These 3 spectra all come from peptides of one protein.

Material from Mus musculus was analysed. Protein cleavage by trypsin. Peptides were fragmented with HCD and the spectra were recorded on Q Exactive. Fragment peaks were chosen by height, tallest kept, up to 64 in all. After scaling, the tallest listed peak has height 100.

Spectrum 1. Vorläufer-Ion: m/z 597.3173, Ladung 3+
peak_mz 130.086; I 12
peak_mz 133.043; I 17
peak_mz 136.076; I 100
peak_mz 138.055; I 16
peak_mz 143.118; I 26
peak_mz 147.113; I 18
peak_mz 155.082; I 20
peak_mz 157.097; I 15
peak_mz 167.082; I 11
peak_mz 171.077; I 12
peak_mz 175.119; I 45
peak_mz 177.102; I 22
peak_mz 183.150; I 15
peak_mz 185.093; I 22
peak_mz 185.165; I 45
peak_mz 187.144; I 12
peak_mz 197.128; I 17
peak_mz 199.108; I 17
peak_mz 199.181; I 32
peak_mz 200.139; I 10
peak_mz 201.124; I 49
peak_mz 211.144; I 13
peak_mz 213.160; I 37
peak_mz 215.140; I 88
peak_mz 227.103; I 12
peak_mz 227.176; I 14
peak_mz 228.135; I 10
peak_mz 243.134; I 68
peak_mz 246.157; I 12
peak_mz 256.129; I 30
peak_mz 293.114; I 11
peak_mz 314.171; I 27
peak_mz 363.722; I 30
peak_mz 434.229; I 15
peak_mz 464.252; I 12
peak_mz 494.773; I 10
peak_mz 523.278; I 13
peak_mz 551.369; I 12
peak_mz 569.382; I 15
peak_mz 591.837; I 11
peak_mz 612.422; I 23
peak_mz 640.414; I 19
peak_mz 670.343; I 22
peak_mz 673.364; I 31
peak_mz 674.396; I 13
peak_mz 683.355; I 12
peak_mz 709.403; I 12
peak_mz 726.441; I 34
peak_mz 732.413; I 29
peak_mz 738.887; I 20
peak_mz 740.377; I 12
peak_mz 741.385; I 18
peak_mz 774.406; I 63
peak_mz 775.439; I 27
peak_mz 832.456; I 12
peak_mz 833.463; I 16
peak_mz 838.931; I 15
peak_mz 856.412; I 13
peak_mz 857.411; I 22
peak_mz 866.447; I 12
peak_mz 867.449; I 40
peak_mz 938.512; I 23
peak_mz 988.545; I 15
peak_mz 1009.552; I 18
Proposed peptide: LEAMYEVIDQGPIRR
Match probability: 0.99
Fragment ions:
136.08 → immonium Y
175.12 → y1
215.14 → a2
243.13 → b2
314.17 → b3
363.72 → y6++
591.84 → y10++
673.36 → y11++
709.40 → y6-NH3
726.44 → y6
738.89 → y12++
774.41 → y13++
838.93 → y14++
Likely co-fragmented peptide: SPAYTLVWTR [z=2] - b2 185.09, b3 256.13, y5 674.40, y7 938.51, y8 1009.55

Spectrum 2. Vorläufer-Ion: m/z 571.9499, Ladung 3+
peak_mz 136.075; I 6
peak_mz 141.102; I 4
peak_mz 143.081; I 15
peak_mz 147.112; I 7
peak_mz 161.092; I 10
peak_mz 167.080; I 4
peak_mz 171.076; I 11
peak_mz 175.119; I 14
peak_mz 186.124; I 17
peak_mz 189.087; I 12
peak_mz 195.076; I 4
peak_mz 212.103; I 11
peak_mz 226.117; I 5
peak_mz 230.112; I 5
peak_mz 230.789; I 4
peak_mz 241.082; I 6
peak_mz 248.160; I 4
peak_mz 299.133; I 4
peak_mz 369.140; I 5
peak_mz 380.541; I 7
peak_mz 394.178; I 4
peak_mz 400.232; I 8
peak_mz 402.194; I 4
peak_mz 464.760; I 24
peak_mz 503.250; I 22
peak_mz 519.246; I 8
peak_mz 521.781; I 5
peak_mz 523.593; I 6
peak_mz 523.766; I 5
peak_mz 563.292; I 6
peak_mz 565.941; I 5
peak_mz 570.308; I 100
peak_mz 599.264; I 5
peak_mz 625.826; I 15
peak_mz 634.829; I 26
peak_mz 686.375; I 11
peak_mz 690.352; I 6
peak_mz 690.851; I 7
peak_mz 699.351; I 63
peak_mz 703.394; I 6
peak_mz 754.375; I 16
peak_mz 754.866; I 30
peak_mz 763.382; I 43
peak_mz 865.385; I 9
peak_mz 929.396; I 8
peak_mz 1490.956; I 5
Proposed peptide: STQEEPNPQPFQRR
Match probability: 0.99
Fragment ions:
161.09 → a2
171.08 → b2-H2O
175.12 → y1
189.09 → b2
212.10 → internal PN
226.12 → internal PQ
230.11 → internal TQ
299.13 → b3-H2O
464.76 → y7++
521.78 → y8++
565.94 → precursor-H2O+++
570.31 → y9++
625.83 → y10-H2O++
634.83 → y10++
686.38 → y5-NH3
699.35 → y11++
703.39 → y5
754.38 → y12-H2O++
754.87 → y12-NH3++
763.38 → y12++

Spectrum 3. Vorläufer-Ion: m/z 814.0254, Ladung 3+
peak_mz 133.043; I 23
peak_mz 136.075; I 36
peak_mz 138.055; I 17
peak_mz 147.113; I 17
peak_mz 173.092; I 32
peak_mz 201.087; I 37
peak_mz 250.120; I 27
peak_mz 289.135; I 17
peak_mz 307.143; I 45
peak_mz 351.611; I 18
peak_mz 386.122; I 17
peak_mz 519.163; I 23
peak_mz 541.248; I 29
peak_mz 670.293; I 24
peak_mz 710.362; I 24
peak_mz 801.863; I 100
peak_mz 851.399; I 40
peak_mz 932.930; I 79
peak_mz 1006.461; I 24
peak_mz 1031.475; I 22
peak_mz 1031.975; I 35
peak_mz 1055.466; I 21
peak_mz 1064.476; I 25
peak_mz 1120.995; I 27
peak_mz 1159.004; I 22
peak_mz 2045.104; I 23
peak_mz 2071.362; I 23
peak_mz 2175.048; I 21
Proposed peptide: AENNM(ox)YVQQRDEYLESFC(cam)K
Match probability: 0.99
Fragment ions:
133.04 → immonium C(cam)
136.08 → immonium Y
147.11 → y1
173.09 → a2
201.09 → b2
289.14 → y2-H2O
307.14 → y2
541.25 → y4
670.29 → y5
801.86 → y12++
851.40 → y13++
932.93 → y14++
1006.46 → y15++

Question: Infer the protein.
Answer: Coiled-coil domain-containing protein 80 (Ccdc80, Q8R2G6).

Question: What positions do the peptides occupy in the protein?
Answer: STQEEPNPQPFQRR (64-77), LEAMYEVIDQGPIRR (254-268), AENNMYVQQRDEYLESFCK (632-650).

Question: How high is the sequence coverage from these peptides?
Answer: Sequence coverage: 48/949 residues, 5%.